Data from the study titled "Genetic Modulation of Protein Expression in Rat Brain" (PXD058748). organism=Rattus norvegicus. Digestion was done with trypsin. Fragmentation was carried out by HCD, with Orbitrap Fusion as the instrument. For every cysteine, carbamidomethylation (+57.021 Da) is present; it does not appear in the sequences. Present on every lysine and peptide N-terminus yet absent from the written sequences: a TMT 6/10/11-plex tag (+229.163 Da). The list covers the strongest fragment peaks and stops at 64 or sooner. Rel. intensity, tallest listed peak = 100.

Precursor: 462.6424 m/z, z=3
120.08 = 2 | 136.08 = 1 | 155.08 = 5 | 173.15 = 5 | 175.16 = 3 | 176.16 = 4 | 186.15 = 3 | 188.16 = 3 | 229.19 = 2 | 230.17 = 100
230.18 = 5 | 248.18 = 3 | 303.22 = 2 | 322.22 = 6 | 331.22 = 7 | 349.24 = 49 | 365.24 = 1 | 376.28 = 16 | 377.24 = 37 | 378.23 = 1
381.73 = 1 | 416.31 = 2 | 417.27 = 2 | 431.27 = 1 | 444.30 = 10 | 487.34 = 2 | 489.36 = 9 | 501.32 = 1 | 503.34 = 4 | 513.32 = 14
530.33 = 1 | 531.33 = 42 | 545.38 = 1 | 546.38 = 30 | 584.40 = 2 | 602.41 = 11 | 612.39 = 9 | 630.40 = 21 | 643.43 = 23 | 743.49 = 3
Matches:
1. TISVIPGLK (confidence 99%)
Modifications: only the fixed ones | Formula: C59[13C]8H118N12[15N]2O16 | Calculated mass: 1384.9059 Da | Error: -0.4 ppm | Observed mass: 1384.905 Da | Residues the ladder does not order: none
Identified fragments:
120.08 = 2 <unassigned> | 136.08 = 1 <unassigned> | 155.08 = 5 <int. PG> | 173.15 = 5 <unassigned> | 175.16 = 3 <unassigned> | 176.16 = 4 <unassigned> | 186.15 = 3 <unassigned> | 188.16 = 3 <unassigned> | 229.19 = 2 <unassigned> | 230.17 = 100 <cleaved tag>
230.18 = 5 <unassigned> | 248.18 = 3 <unassigned> | 303.22 = 2 <a1+> | 322.22 = 6 <y4++> | 331.22 = 7 <b1+> | 349.24 = 49 <unassigned> | 365.24 = 1 <unassigned> | 376.28 = 16 <y1+> | 377.24 = 37 <unassigned> | 378.23 = 1 <unassigned>
381.73 = 1 <unassigned> | 416.31 = 2 <a2+> | 417.27 = 2 <unassigned> | 431.27 = 1 <unassigned> | 444.30 = 10 <b2+> | 487.34 = 2 <unassigned> | 489.36 = 9 <y2+> | 501.32 = 1 <unassigned> | 503.34 = 4 <a3+> | 513.32 = 14 <b3-H2O+>
530.33 = 1 <unassigned> | 531.33 = 42 <b3+> | 545.38 = 1 <unassigned> | 546.38 = 30 <y3+> | 584.40 = 2 <unassigned> | 602.41 = 11 <a4+> | 612.39 = 9 <b4-H2O+> | 630.40 = 21 <b4+> | 643.43 = 23 <y4+> | 743.49 = 3 <b5+>